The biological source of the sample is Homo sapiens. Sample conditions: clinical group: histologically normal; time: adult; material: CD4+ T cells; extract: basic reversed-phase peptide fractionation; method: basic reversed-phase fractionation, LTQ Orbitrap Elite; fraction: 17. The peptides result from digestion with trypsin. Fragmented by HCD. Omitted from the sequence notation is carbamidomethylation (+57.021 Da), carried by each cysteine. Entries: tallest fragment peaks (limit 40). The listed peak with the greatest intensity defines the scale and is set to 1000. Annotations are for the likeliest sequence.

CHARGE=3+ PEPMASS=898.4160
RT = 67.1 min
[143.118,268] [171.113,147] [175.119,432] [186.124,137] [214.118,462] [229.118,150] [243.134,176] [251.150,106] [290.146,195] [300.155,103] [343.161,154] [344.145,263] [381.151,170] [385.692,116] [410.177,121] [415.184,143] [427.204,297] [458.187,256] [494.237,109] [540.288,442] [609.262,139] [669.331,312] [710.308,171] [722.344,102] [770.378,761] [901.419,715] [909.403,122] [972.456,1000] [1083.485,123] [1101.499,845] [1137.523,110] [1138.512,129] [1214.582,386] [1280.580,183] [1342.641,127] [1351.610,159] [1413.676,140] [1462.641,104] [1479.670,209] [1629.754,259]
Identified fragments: 175.12 -> y1, 186.12 -> a2, 214.12 -> b2, 229.12 -> internal VE, 243.13 -> internal LE, 251.15 -> internal HI, 290.15 -> y2, 343.16 -> b3, 344.15 -> internal VED, 381.15 -> internal NEH, 385.69 -> y6^2+, 410.18 -> y3-NH3, 427.20 -> y3, 458.19 -> b4, 494.24 -> internal INEH, 540.29 -> y4, 669.33 -> y5, 770.38 -> y6, 901.42 -> y7, 972.46 -> y8, 1083.49 -> y9-H2O, 1101.50 -> y9, 1214.58 -> y10, 1280.58 -> b11, 1342.64 -> y11, 1351.61 -> b12, 1413.68 -> y12, 1462.64 -> b13-NH3, 1479.67 -> b13, 1629.75 -> y14
Top candidate: [Carbamyl]-AVEDINEHITDAQLEAMTELHDR [strong]
PTMs: carbamylation on the N-terminus
Theoretical neutral mass: 2692.2399 Da
Matched intensity: 86%
Bonds covered: 16 of 22
From protein: STE20-like serine/threonine-protein kinase (SLK, Q9H2G2)